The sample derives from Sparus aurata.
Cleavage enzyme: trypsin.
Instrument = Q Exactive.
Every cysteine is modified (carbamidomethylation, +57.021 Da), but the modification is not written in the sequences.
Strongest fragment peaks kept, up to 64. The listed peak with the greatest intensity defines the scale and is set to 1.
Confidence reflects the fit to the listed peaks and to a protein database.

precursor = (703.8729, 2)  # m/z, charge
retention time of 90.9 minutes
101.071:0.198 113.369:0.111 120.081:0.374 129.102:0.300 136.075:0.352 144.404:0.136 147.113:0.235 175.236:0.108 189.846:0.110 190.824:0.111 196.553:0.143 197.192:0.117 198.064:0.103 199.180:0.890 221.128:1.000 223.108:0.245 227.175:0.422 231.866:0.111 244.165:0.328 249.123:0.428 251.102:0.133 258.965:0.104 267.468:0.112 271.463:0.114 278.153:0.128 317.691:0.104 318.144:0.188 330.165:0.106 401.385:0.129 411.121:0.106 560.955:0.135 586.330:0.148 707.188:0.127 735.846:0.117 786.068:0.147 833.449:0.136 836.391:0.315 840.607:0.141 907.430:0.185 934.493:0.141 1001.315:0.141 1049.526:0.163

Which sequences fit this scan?
1. LIMDTTLNGAVMK: confident

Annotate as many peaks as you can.
m/z 199.180: a2
m/z 227.175: b2
m/z 129.102: y1-H2O
m/z 147.113: y1
m/z 1049.526: y10
m/z 934.493: y9
m/z 833.449: y8
m/z 278.153: y2

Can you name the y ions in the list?
y1, y2, y8, y9 and y10.